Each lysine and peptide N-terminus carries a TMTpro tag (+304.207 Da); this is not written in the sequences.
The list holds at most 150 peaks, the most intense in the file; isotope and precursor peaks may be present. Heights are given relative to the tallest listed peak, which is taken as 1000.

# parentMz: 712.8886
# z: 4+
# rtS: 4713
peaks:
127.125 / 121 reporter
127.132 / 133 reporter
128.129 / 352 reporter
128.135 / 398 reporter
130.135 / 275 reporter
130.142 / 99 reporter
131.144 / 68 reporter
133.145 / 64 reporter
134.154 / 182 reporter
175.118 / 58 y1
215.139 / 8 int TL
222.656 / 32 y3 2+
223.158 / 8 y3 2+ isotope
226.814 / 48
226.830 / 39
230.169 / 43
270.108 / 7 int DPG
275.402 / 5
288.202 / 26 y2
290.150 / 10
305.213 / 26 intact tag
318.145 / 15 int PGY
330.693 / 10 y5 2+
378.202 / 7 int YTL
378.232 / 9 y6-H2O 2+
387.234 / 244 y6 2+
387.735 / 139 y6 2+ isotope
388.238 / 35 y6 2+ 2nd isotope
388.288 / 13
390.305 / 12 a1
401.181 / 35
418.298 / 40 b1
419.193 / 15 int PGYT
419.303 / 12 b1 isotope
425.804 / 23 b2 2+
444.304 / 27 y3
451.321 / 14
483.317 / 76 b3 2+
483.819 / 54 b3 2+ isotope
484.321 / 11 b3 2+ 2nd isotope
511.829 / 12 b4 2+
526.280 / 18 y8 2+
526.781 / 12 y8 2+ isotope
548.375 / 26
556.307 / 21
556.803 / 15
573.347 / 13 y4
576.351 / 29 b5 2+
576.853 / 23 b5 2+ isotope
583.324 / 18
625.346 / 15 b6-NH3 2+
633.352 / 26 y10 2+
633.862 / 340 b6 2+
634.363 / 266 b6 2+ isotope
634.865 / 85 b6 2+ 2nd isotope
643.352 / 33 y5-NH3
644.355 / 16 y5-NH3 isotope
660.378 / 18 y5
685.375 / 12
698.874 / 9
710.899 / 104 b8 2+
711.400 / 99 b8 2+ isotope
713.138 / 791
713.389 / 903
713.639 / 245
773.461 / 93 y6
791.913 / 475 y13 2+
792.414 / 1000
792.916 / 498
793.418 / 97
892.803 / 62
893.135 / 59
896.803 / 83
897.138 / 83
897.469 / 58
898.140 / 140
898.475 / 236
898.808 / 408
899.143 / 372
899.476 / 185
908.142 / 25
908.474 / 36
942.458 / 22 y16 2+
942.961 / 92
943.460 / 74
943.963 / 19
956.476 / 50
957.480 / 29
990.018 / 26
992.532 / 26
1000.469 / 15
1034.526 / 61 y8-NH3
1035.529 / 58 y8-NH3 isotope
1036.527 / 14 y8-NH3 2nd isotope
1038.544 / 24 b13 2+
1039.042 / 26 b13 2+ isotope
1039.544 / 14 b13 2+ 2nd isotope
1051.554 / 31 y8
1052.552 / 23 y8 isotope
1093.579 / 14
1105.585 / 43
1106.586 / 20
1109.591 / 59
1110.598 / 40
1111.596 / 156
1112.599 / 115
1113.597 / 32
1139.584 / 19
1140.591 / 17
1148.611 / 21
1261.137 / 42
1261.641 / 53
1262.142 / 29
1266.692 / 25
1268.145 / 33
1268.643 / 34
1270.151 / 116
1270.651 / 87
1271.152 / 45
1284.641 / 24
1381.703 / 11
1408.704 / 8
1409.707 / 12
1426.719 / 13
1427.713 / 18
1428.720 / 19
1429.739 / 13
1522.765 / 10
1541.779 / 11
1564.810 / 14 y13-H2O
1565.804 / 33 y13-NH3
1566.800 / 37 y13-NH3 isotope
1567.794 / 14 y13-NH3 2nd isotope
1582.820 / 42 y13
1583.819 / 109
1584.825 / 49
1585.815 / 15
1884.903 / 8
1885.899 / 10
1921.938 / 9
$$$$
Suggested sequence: LKDGEDPGYTLYDLSERLR - secure
Formula: C114[13C]14H204N28[15N]4O40 | Calculated monoisotopic mass: 2847.5264 Da | Precursor error: -0.4 ppm | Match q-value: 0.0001 | Order taken from the database: P7-G8, T10-L11, Y12-D13

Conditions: Peptides were produced with trypsin as the protease. Spectra were acquired on Orbitrap Fusion Lumos.